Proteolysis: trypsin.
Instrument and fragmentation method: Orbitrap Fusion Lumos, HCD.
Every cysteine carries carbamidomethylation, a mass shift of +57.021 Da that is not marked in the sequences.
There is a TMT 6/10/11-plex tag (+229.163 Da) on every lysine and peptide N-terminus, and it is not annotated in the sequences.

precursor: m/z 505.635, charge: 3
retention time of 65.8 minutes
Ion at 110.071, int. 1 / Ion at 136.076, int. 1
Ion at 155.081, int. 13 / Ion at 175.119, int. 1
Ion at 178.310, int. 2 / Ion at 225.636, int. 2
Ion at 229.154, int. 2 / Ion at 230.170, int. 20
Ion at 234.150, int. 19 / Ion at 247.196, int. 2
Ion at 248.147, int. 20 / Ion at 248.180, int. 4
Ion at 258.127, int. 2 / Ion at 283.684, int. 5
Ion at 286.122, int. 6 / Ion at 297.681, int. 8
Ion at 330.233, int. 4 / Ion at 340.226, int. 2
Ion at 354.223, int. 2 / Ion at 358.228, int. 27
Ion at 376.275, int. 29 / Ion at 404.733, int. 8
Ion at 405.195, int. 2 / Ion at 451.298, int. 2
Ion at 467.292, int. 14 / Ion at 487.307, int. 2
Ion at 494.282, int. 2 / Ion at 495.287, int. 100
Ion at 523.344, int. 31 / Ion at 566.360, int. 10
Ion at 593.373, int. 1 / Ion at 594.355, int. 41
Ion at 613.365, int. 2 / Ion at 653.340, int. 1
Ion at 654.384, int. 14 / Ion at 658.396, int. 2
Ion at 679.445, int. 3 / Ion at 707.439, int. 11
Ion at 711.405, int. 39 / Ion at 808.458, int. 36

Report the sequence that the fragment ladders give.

Precursor record: m/z 505.635 | charge 3+ | neutral mass 1513.883 Da.

The y ladder begins at 19.018 (water plus a proton) and is read from the C-terminus:
y1 376.275: +357.257 = K(+229.16)
y2 523.344: +147.069 = F
y3 654.384: +131.040 = M
y4 711.405: +57.021 = G
y5 808.458: +97.053 = P
Going from the last y ion to the whole peptide (MH+): 706.43 = a stretch of undetermined residues

Start at 1.007 (a proton) and follow the b series from the N-terminus:
b1 358.228: +357.221 = Q with the terminal +229.16
b2 495.287: +137.059 = H
b3 594.355: +99.068 = V
b4 707.439: +113.084 = L/I

QHVIPGMFK is the matched peptide, and its calculated mass is 1513.884 Da. These steps cannot tell L from I.

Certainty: 99%
Explained peaks:
110.07 → imm(H)
155.08 → internal PG
230.17 → whole tag
248.15 → b2 2+
286.12 → internal PGM
297.68 → b3 2+
330.23 → a1
354.22 → b4 2+
358.23 → b1
376.28 → y1
404.73 → y5 2+
467.29 → a2
495.29 → b2
523.34 → y2
566.36 → a3
594.36 → b3
654.38 → y3
679.45 → a4
707.44 → b4
711.41 → y4
808.46 → y5